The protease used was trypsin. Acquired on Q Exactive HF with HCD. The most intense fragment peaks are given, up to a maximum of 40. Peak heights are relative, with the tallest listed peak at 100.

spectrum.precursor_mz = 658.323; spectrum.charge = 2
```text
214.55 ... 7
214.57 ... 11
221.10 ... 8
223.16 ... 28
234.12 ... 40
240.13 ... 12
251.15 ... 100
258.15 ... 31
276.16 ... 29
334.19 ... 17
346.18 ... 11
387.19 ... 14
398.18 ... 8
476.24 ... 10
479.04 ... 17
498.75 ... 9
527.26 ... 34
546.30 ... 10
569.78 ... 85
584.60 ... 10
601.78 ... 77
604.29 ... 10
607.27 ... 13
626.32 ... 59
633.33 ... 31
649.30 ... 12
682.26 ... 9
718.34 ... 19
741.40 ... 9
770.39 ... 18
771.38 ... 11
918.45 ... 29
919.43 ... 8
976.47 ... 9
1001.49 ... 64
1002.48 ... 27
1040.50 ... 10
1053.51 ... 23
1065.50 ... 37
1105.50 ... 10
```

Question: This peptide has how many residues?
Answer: Its length is 10 residues.

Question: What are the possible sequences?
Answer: IHM(+15.99)K(+72.02)NQAEEK
ID confidence: fairly confident

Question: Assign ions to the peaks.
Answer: 223.16 a2, 251.15 b2, 258.15 y2-H2O, 276.16 y2, 334.19 b3-CH4SO, 387.19 y3-H2O, 398.18 b3, 476.24 y4, 569.78 y9-CH4SO²⁺, 601.78 y9²⁺, 604.29 y5, 626.32 parent-CH4SO²⁺, 718.34 y6, 918.45 y7, 1001.49 y8-CH4SO, 1040.50 b8, 1065.50 y8

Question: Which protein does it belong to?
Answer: G patch domain-containing protein 11 (GPATCH11, Q8N954), residues 157 to 166.

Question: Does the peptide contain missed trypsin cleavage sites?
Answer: The peptide contains none.

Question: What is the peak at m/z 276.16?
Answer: m/z 276.16 is identified as y2, representing the last 2 residues (EK), charge 1+.